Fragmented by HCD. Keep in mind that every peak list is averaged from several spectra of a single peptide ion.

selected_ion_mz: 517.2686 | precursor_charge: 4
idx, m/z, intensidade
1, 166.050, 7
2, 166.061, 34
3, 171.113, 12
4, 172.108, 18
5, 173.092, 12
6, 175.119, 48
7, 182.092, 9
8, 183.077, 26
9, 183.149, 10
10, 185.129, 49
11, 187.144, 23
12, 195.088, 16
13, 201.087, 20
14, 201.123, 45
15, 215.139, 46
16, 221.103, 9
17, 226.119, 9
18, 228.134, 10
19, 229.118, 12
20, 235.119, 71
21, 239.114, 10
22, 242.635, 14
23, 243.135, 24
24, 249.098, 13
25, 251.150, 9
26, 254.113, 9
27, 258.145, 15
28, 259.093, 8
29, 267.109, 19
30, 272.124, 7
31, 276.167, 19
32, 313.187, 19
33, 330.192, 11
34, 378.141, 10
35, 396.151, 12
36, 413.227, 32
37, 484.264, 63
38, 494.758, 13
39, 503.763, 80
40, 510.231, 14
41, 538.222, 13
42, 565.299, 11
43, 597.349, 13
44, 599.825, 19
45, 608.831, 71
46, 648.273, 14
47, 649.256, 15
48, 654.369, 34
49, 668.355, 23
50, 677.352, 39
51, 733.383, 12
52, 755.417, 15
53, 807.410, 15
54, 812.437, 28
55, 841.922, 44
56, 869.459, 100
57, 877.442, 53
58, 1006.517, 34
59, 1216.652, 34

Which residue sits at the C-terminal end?
Arginine, symbol R.

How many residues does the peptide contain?
A total of 20 residues.

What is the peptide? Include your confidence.
LAQAAEEHPLHGGTGIAHTR [almost certain, 99%]

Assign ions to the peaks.
y1 (175.119), y2 (276.167), y3 (413.227), y4 (484.264), y4^2 (242.635), y5 (597.349), y6 (654.369), y7 (755.417), y8 (812.437), y9 (869.459), y10 (1006.517), y10^2 (503.763), y12 (1216.652), y12^2 (608.831), y16^2 (841.922), y17^2 (877.442), b2 (185.129), b3 (313.187), y10-18^2 (494.758), y12-18^2 (599.825), y13-18^2 (668.355), int. GI (171.113), int. AE-28 (173.092), int. AE-18 (183.077), int. HG (195.088), int. AE (201.087), int. HT-18 (221.103), int. HP (235.119), int. HT (239.114), int. EH-18 (249.098), int. LH (251.150), int. AAE-18 (254.113), int. EE (259.093), int. EH (267.109), int. AAE (272.124), int. EEH-18 (378.141), int. EEH (396.151)